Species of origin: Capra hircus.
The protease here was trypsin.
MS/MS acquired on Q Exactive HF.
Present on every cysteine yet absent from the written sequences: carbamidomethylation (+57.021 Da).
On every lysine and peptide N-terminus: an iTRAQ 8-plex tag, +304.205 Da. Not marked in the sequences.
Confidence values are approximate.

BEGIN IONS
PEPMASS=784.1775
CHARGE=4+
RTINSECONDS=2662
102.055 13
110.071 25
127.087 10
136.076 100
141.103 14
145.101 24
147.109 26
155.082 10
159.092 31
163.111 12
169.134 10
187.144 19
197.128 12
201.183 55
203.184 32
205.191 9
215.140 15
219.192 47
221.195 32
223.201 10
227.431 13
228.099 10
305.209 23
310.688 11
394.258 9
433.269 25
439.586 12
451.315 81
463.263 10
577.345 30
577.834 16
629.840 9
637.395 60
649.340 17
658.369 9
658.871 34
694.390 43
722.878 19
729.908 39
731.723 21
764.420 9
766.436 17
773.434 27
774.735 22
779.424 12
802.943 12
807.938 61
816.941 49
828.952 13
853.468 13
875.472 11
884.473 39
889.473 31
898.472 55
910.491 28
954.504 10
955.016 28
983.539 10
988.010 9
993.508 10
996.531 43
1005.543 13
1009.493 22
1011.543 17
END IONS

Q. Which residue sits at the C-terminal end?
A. That is lysine (K).

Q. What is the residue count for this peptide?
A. 20 residues.

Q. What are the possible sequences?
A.
1) QSNSKYAASSYLTLTGSEWK 99%

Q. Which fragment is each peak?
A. imm. E at 102.055 | imm. Y at 136.076 | imm. W at 159.092 | internal LT-CO at 187.144 | internal LT-H2O at 197.128 | internal LT at 215.140 | tag ion at 305.209 | y2-NH3++ at 310.688 | b1 at 433.269 | y1 at 451.315 | b5++ at 577.345 | y2 at 637.395 | b6++ at 658.871 | b7++ at 694.390 | b8++ at 729.908 | b9-H2O++ at 764.420 | y3 at 766.436 | b10-H2O++ at 807.938 | b10++ at 816.941 | y4 at 853.468 | b11-H2O++ at 889.473 | b11++ at 898.472 | y5 at 910.491 | b12++ at 955.016 | b13-H2O++ at 996.531 | b13++ at 1005.543 | y6 at 1011.543

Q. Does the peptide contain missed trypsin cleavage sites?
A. Yes, 1: after K5.

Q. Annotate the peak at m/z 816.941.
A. m/z 816.941 is identified as b10++, representing the first 10 residues (QSNSKYAASS), charge 2+.